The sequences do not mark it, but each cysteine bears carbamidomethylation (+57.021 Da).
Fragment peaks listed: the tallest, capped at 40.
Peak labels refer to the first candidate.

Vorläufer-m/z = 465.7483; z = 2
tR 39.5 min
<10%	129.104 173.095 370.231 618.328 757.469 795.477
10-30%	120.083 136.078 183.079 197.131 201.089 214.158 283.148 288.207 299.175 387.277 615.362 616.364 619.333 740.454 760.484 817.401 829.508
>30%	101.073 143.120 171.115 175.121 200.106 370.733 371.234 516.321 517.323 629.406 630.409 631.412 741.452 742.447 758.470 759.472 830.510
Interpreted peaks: {"817.401": "y(7)", "171.115": "b(2) +IG", "143.120": "a(2)", "136.078": "imm(Y)"}
Putative peptide: IGVMYYGK
Confidence: probable
Modified residues: none
Mass error: +15.0 ppm
Intensity explained: 13%
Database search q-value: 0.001
Precursor neutral mass: 929.482 Da
Residues whose order the peaks leave open: V3-K8

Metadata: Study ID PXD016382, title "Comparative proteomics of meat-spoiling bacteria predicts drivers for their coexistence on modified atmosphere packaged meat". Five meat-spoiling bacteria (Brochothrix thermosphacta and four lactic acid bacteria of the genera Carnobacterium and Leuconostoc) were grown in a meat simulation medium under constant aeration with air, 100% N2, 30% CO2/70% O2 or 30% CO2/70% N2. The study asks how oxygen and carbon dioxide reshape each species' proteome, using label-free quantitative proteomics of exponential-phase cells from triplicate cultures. Sample details: material: bacterial cells; medium: meat simulation medium; time: exponential growth phase. Protease used: trypsin. Instrument: Q Exactive HF-X, HCD.